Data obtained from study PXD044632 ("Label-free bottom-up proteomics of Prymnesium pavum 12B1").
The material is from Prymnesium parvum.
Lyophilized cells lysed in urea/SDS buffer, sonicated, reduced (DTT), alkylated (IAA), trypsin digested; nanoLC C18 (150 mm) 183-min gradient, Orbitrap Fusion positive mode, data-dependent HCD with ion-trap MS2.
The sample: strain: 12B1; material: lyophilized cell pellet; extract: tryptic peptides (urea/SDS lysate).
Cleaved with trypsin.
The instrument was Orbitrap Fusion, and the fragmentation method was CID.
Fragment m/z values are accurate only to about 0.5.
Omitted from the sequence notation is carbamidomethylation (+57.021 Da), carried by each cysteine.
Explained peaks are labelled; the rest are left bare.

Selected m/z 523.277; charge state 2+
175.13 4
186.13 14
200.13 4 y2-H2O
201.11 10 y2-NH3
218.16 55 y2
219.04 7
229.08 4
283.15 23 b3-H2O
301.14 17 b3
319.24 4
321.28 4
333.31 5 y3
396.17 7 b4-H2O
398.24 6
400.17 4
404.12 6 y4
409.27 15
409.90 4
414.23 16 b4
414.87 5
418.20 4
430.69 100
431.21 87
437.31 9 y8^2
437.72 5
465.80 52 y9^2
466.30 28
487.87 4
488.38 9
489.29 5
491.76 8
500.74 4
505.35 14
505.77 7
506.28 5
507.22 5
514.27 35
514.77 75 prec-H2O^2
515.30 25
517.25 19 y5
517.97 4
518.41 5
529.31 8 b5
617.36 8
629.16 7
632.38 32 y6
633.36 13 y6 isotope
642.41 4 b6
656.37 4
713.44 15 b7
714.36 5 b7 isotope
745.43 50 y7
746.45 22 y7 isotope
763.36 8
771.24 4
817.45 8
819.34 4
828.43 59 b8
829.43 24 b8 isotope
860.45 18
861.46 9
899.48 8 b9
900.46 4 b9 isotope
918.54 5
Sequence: DGKIDLADAK
ID confidence: confident, 99%
Modified residues: none
Intensity explained: 52%
Cleavages seen: 9 of 9
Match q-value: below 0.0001
Precursor neutral mass: 1044.539 Da
Residues the ladder does not order: none